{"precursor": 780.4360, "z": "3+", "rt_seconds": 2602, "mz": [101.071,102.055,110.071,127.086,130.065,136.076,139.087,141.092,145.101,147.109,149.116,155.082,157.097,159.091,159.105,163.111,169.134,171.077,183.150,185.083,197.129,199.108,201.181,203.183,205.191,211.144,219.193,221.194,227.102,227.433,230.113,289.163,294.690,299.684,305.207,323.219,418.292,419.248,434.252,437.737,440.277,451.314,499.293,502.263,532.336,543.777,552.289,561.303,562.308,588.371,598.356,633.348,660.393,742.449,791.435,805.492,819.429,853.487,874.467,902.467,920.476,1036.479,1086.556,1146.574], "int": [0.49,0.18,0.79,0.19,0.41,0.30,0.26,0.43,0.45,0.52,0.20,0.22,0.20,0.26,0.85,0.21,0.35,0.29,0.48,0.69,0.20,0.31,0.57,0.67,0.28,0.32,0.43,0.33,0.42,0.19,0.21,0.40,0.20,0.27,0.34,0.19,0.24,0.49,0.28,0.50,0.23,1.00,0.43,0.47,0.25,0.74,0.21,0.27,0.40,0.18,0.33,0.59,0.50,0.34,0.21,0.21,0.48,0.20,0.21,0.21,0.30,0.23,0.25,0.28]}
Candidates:
- [iTRAQ8plex]-EGAAWTPEPLLQGPHK[iTRAQ8plex] - 99%
Modifications: an iTRAQ 8-plex tag on the N-terminus and an iTRAQ 8-plex tag on K16 | Molecular formula: C93[13C]14H167N27[15N]2O29 | Calculated mass: 2338.2895 Da | Matched intensity: 28% | Cleavages seen: 9 of 15 | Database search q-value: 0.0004 | Source protein: Acetylserotonin O-methyltransferase like (A0A8C2XY86) | Position in protein: 358-373 | Species: Capra hircus | Neutral mass: 2338.286 Da
Assigned peaks: 451.31 = y1+ | 110.07 = immonium H | 633.35 = b4+ | 101.07 = immonium Q | 819.43 = b5+ | 562.31 = b3+ | 742.45 = y4+ | 920.48 = b6+ | 1146.57 = b8+ | 434.25 = b1+ | 159.09 = immonium W | 902.47 = b6-H2O+ | 791.44 = a5+ | 294.69 = y2++ | 853.49 = y5-NH3+ | 102.06 = immonium E | 588.37 = y2+

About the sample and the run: Organism of origin: Capra hircus. Sample details: strain: Anhui white goat; material: ovary; itraq mix: prepubertal and pubertal ovaries. The digesting enzyme was trypsin. The peptides were measured on Q Exactive HF.